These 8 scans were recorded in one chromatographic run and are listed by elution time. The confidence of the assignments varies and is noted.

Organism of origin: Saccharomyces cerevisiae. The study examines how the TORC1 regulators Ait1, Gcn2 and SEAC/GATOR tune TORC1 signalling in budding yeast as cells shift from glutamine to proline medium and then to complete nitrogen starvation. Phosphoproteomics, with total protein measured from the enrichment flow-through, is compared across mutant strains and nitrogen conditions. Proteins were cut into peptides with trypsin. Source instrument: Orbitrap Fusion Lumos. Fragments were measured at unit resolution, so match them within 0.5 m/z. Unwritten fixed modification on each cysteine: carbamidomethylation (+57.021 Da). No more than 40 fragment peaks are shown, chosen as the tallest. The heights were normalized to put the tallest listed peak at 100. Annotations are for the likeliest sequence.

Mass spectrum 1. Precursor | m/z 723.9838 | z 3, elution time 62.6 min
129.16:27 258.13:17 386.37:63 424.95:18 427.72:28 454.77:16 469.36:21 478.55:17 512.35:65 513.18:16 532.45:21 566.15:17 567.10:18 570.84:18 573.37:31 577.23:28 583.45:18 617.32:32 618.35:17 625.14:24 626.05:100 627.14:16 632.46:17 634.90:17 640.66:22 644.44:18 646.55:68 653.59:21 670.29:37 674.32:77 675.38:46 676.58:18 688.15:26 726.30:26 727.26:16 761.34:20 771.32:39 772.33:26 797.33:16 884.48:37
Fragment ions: 577.23 y5+, 674.32 y6+, 771.32 y7+, 386.37 y7++, 258.13 y2-NH3+, 427.72 y8-H3PO4++, 726.30 a6+
Possible identities:
1) T(+79.97)RDSITSSSTTT(+79.97)PPSSQQK as its M+1 isotope (15%)
2) TRDSITSSS(+79.97)TTT(+79.97)PPSSQQK as its M+1 isotope (15%)
3) TRDSITSS(+79.97)STTT(+79.97)PPSSQQK as its M+1 isotope (10%)
4) TRDSITSSST(+79.97)TT(+79.97)PPSSQQK as its M+1 isotope (5%)
The fragments leave the site open.
Neutral mass: 2168.930 Da (M+1 peak)

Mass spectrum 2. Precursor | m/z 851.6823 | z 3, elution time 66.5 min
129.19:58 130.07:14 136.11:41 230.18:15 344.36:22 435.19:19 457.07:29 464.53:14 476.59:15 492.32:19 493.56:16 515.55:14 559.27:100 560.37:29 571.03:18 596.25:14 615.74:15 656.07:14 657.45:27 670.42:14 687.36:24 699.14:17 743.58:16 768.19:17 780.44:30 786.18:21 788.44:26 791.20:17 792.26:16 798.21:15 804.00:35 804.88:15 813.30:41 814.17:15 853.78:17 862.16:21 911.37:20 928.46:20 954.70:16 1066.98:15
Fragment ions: 559.27 y5+, 687.36 y6+, 344.36 y6++, 788.44 y7+, 911.37 y16++, 670.42 y6-NH3+, 928.46 y9-H3PO4+, 813.30 y15-H3PO4++, 457.07 b4-H2O+, 798.21 y14++ or b14-H3PO4++, 862.16 y15++ or y16-H3PO4++, 560.37 y5+ M+1
Possible identities:
1) EDDDEKPQS(+79.97)GDETS(+79.97)ATKPLSSR as its M+1 isotope (65%)
2) EDDDEKPQSGDET(+79.97)S(+79.97)ATKPLSSR as its M+1 isotope (10%)
3) EDDDEKPQS(+79.97)GDET(+79.97)SATKPLSSR as its M+1 isotope (10%)
The fragments leave the site open.
Source protein: Glutathione transferase 3 (GTT3, P39996)
Protein positions: 108-129
Protein's organism: Saccharomyces cerevisiae
Neutral mass: 2552.025 Da (M+1 peak)

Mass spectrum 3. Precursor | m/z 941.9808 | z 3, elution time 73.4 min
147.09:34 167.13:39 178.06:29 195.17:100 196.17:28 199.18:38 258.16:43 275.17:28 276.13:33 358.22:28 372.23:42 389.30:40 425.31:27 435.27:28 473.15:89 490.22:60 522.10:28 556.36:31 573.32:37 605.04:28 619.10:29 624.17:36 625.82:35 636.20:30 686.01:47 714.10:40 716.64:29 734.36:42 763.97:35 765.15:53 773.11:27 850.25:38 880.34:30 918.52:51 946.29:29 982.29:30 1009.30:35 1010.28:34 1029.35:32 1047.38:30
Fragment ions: 147.09 y1+, 275.17 y2+, 389.30 y3+, 490.22 y4+, 734.36 y6+, 425.31 y7++, 573.32 y9++, 358.22 b3+, 473.15 b4+, 636.20 b5+, 765.15 b6+, 880.34 b7+, 1009.30 b8+, 1047.38 y9-H3PO4+, 178.06 b2-NH3+, 167.13 a2+, 195.17 b2+ or y3++, 619.10 y5+ or b5-NH3+
Possible identities:
1) GHYDYEDEES(+79.97)DEEES(+79.97)DDETNQK as its M+1 isotope (99%)
Modified residues: phosphorylation on S10 and phosphorylation on S15
Molecular formula: C106H149N27O60P2
Bonds covered: 13 of 21
Source protein: Ribosome biogenesis protein ENP2 (ENP2, P48234)
Protein positions: 541-562
Protein's organism: Saccharomyces cerevisiae
Neutral mass: 2822.921 Da (M+1 peak)

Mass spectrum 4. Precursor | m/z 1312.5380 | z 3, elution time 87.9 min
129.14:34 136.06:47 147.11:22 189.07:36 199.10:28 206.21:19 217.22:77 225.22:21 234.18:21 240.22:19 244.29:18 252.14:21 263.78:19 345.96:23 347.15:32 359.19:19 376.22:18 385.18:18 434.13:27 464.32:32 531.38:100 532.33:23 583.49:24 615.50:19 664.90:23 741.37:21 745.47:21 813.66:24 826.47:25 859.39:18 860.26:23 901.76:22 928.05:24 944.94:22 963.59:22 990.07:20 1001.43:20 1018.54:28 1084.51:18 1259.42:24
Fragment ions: 147.11 y1+, 234.18 y2+, 347.15 y3+, 434.13 y4+, 531.38 y5+, 1018.54 y9+, 345.96 b3+, 129.14 y1-H2O+, 1001.43 y9-NH3+, 199.10 b2-H2O+, 741.37 b6-H2O+, 189.07 a2+, 136.06 imm Y, 532.33 y5+ M+1
Possible identities:
1) SEESYYAQNDVGQKGEEEQDGES(+79.97)GGYEDNEPSISK as its M+1 isotope (35%)
2) SEES(+79.97)YYAQNDVGQKGEEEQDGESGGYEDNEPSISK as its M+1 isotope (15%)
The fragments leave the site open.
Neutral mass: 3934.592 Da (M+1 peak)

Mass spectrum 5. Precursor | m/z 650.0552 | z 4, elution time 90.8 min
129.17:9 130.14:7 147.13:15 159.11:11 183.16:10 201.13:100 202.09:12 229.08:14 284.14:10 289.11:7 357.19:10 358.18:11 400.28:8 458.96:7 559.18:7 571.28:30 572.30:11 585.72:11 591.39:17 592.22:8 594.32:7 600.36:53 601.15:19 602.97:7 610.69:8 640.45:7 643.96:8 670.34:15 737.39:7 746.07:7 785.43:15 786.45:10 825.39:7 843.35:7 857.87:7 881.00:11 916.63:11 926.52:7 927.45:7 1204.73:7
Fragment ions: 147.13 y1+, 400.28 y3+, 571.28 y5+, 670.34 y6+, 785.43 y7+, 559.18 y10++, 229.08 b2+, 129.17 y1-H2O+, 857.87 b17-H3PO4++, 201.13 a2+, 825.39 a8+, 572.30 y5+ M+1, 786.45 y7+ M+1
Possible identities:
1) DLSTLVHSSS(+79.97)PSTSSNMDVGNPRK as its M+1 isotope (40%)
2) DLS(+79.97)TLVHSSSPSTSSNMDVGNPRK as its M+1 isotope (10%)
3) DLSTLVHSS(+79.97)SPSTSSNMDVGNPRK as its M+1 isotope (10%)
4) DLSTLVHSSSPS(+79.97)TSSNMDVGNPRK as its M+1 isotope (5%)
The fragments leave the site open.
Neutral mass: 2596.192 Da (M+1 peak)

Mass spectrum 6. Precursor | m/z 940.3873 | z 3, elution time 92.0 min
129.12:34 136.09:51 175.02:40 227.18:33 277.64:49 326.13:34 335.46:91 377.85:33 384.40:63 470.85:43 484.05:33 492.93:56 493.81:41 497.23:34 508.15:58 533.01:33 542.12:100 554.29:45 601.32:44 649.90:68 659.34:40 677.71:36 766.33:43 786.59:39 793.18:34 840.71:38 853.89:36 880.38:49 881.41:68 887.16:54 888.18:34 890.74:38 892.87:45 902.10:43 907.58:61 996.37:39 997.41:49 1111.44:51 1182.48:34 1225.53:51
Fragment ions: 175.02 y1+, 508.15 y4+, 766.33 y6+, 881.41 y7+, 996.37 y8+, 1111.44 y9+, 1225.53 y10+, 880.38 b7+, 554.29 b5-H3PO4+, 277.64 b5-H3PO4++, 335.46 b6-H3PO4++, 492.93 b9-H3PO4++, 384.40 b3+ or b6++, 907.58 p-H3PO4+++, 136.09 imm Y
Possible identities:
1) ARRTS(+79.97)DLSDFSYNNDDDEEFGER as its M+1 isotope (55%)
2) ARRT(+79.97)SDLSDFSYNNDDDEEFGER as its M+1 isotope (25%)
3) ARRTSDLS(+79.97)DFSYNNDDDEEFGER as its M+1 isotope (15%)
The fragments leave the site open.
Source protein: Glycerol uptake/efflux facilitator protein (FPS1, P23900)
Protein positions: 566-588
Protein's organism: Saccharomyces cerevisiae
Neutral mass: 2818.140 Da (M+1 peak)

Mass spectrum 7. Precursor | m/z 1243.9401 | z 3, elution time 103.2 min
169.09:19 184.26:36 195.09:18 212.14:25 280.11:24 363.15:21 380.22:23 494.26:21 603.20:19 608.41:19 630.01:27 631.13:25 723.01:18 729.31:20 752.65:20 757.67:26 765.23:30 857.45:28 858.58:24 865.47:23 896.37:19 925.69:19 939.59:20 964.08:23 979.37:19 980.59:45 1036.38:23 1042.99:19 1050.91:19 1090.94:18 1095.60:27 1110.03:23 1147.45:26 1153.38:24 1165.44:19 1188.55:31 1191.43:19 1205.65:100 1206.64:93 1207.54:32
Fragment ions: 865.47 y8+, 979.37 y9+, 1205.65 y11+, 1042.99 y19++, 212.14 b2+, 380.22 b4+, 608.41 b6+, 1188.55 y11-NH3+, 195.09 b2-NH3+, 363.15 b4-NH3+, 184.26 a2+, 1206.64 y11+ M+1
Possible identities:
1) NPPAIDNNNKLDHTTLS(+79.97)PISTSIPENSSDLQTSK as its M+1 isotope (30%)
2) NPPAIDNNNKLDHTTLSPIS(+79.97)TSIPENSSDLQTSK as its M+1 isotope (10%)
3) NPPAIDNNNKLDHTTLSPISTS(+79.97)IPENSSDLQTSK as its M+1 isotope (5%)
4) NPPAIDNNNKLDHTTLSPIST(+79.97)SIPENSSDLQTSK as its M+1 isotope (5%)
The fragments leave the site open.
Neutral mass: 3728.798 Da (M+1 peak)

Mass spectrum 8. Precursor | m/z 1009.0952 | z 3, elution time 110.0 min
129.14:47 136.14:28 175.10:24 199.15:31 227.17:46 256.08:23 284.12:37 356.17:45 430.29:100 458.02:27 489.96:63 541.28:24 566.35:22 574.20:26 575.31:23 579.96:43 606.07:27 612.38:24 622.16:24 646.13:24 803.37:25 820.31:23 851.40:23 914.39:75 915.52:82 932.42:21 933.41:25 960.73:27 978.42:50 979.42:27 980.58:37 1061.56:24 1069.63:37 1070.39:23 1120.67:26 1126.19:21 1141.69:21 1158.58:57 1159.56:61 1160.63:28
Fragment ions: 430.29 y3+, 803.37 y7+, 932.42 y8+, 1061.56 y9+, 1158.58 y10+, 579.96 y10++, 574.20 b5+, 129.14 y1-H2O+, 541.28 y4-NH3+, 851.40 b7-H2O+, 820.31 b15-H3PO4++, 933.41 b17-H3PO4++, 1141.69 b21-H3PO4++
Possible identities:
1) TKNDDT(+79.97)NEEGFFTASEPEEASSQPWK as its M+1 isotope (35%)
2) TKNDDTNEEGFFT(+79.97)ASEPEEASSQPWK as its M+1 isotope (20%)
3) TKNDDTNEEGFFTAS(+79.97)EPEEASSQPWK as its M+1 isotope (20%)
4) T(+79.97)KNDDTNEEGFFTASEPEEASSQPWK as its M+1 isotope (15%)
The fragments leave the site open.
Source protein: Ribosome quality control complex subunit 1 (RQC1, Q05468)
Protein positions: 146-171
Protein's organism: Saccharomyces cerevisiae
Neutral mass: 3024.264 Da (M+1 peak)